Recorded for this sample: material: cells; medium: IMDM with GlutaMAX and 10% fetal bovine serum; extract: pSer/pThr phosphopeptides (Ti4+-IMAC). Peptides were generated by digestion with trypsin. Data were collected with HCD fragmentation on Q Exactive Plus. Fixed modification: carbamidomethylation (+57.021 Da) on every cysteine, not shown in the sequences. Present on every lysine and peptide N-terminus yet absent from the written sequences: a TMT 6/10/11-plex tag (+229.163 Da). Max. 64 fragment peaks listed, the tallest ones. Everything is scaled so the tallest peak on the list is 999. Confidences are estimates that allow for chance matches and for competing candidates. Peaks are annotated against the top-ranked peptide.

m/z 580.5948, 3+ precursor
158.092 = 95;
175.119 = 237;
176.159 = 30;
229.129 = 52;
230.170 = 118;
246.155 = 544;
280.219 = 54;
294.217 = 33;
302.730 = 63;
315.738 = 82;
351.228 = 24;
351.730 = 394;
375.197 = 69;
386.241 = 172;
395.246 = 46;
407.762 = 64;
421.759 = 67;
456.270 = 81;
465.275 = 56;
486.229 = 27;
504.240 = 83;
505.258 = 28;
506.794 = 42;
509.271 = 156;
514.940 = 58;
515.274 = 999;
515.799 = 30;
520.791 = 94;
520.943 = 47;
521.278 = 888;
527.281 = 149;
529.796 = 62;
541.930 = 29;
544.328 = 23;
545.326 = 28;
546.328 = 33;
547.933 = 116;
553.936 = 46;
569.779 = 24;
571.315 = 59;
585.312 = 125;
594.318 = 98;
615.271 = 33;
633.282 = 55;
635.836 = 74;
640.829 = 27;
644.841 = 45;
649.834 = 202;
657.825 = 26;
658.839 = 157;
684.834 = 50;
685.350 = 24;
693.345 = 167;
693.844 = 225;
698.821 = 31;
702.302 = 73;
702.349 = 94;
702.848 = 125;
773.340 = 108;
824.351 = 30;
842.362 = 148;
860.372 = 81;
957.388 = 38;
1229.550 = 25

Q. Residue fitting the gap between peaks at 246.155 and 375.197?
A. The separation is 129.042, consistent with glutamate (E) at residue mass 129.043.

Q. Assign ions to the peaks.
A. 175.119 y1, 246.155 y2, 375.197 y3, 504.240 y4, 633.282 y5, 294.217 b1^2, 351.730 b2^2, 158.092 y1-NH3, 229.129 y2-NH3, 486.229 y4-H2O, 615.271 y5-H2O, 702.302 y6-H3PO4, 773.340 y7-H3PO4, 386.241 b3-H3PO4^2, 421.759 b4-H3PO4^2, 505.258 b5-H3PO4^2, 569.779 b6-H3PO4^2, 698.821 b8-H3PO4^2, 547.933 precursor-H3PO4^3, 230.170 whole tag

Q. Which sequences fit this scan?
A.
* KDS[Phospho]AS[Phospho]EEEAR 99%